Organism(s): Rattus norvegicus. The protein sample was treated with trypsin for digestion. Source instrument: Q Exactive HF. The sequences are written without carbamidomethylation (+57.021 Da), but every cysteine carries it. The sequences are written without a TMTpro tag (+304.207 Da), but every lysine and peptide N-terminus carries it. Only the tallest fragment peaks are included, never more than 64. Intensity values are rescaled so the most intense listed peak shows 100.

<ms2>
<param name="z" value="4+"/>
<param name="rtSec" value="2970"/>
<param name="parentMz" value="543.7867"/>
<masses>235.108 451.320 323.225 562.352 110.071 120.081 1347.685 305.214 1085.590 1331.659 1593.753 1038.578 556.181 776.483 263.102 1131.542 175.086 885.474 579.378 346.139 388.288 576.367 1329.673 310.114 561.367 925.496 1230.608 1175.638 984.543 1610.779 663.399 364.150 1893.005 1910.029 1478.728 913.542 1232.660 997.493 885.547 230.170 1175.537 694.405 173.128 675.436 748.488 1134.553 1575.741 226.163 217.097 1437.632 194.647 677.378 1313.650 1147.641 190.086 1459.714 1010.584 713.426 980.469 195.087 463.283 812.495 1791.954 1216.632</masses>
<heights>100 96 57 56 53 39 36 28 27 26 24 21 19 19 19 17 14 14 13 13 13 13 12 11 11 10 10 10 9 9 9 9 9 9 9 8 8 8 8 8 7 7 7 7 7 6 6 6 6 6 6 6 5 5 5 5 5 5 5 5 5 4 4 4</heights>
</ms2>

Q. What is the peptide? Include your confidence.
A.
1) DFTVSALHGDMDQK 99%

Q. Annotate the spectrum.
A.
H immonium: 110.071
F immonium: 120.081
HG internal: 195.087
y1(2+): 226.163
tag ion: 305.214
HGD internal: 310.114
y1: 451.320
y2-H2O: 561.367
y2-NH3: 562.352
y2: 579.378
y3-NH3: 677.378
y3: 694.405
b6: 925.496
y6-NH3: 980.469
y6: 997.493
a7: 1010.584
b7: 1038.578
y7: 1134.553
a8: 1147.641
b8: 1175.638
y8-NH3: 1230.608
b9: 1232.660
b10-H2O: 1329.673
b10: 1347.685
b11: 1478.728
b12-H2O: 1575.741
b12: 1593.753

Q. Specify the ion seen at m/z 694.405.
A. The ion y3 gives the peak at m/z 694.405; it corresponds to the last 3 residues (DQK), charge 1+.

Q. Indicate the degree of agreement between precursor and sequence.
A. Taking 543.7867 as the calculated m/z, the error equals 0.0 ppm.

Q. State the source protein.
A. Eukaryotic initiation factor 4A-II (Eif4a2, Q5RKI1), residues 297 to 310 (other genes whose proteins hold it: 1).